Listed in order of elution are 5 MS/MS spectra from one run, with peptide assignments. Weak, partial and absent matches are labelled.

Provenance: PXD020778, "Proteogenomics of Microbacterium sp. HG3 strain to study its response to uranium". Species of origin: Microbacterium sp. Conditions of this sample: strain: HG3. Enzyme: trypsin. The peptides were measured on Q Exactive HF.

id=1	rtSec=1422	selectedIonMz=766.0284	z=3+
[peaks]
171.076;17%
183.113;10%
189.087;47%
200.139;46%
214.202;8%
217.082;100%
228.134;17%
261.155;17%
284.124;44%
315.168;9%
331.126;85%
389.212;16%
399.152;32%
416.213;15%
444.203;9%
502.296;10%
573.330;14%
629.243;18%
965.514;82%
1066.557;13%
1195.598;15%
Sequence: no peptide assigned

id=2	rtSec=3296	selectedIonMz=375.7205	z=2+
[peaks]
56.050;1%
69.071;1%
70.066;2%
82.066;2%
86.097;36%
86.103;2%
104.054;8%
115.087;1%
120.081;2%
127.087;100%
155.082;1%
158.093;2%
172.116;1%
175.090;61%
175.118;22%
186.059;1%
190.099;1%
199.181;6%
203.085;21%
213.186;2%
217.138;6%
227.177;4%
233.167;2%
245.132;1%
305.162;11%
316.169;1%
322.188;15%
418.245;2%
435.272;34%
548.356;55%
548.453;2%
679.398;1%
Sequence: no reliable match

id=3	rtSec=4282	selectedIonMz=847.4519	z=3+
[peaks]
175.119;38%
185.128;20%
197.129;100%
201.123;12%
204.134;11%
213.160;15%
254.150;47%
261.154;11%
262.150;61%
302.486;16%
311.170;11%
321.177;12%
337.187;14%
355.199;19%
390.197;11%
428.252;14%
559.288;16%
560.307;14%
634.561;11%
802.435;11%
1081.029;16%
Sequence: none found

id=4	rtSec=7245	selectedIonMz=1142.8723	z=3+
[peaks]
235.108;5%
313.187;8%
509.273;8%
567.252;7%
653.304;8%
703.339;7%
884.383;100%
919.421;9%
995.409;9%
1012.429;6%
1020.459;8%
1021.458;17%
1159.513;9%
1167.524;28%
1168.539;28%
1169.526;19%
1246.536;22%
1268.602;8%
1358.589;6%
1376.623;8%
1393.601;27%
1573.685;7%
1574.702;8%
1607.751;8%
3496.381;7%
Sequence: unknown

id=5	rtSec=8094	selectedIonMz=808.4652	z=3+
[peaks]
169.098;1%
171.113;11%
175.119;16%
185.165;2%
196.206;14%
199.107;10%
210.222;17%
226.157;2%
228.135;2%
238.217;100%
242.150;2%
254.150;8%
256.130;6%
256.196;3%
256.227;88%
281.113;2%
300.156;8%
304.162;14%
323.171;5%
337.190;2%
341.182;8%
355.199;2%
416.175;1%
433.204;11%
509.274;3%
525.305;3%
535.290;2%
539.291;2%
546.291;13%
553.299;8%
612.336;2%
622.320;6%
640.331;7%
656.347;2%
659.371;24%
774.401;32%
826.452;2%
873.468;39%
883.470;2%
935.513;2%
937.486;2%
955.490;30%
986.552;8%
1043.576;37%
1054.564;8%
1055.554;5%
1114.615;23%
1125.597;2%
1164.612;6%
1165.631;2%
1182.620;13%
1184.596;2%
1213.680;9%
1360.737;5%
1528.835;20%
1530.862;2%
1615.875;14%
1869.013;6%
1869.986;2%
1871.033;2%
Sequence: unidentified